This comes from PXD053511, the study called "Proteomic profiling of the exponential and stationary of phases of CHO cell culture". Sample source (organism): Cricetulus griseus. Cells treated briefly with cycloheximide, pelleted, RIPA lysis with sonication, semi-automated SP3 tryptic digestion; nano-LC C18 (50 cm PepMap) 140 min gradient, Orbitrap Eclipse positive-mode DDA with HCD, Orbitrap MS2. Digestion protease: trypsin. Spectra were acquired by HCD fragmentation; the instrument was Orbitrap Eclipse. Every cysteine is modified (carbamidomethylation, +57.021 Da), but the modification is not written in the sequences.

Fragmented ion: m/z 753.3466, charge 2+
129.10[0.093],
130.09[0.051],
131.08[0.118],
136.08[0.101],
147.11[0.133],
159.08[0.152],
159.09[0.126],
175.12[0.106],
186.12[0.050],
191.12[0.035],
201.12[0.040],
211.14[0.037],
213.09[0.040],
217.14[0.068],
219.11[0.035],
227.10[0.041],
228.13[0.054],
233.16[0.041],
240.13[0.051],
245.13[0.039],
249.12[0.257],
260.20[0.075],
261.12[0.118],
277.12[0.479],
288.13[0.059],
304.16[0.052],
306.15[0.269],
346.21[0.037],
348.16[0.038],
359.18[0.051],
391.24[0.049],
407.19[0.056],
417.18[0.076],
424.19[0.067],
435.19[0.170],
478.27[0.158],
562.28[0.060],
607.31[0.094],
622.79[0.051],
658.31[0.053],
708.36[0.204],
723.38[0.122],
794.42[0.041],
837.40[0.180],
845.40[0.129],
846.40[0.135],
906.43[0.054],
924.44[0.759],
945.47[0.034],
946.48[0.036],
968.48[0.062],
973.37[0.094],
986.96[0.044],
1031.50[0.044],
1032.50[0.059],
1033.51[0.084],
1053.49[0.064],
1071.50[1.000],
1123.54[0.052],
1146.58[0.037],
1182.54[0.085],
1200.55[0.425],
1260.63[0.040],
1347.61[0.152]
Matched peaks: 147.11 (y1 +K), 260.20 (y2 +L), 391.24 (y3 +M), 478.27 (y4 +S), 607.31 (y5 +E), 708.36 (y6 +T), 837.40 (y7 +E), 924.44 (y8 +S), 1071.50 (y9 +F), 1200.55 (y10 +E), 1347.61 (y11 +F), 159.08 (b2 +SA), 306.15 (b3 +F), 435.19 (b4 +E), 129.10 (y1-H2O), 130.09 (y1-NH3), 906.43 (y8-H2O), 1053.49 (y9-H2O), 1182.54 (y10-H2O), 288.13 (b3-H2O), 417.18 (b4-H2O), 131.08 (a2), 407.19 (a4), 191.12 (internal-AF-CO), 217.14 (internal-ML-CO), 219.11 (internal-AF), 245.13 (internal-ML), 249.12 (internal-FE-CO), 277.12 (internal-FE), 348.16 (internal-AFE), 424.19 (internal-FEF)
Call: SAFEFSETESMLK
Match probability: 0.99
Could also be: n/a
PTMs: none
Chemical formula: C66H100N14O24S
Precursor mass error: +2.0 ppm
Cleavages seen: 11 of 12
Protein's organism: Cricetulus griseus
Observed mass: 1504.679 Da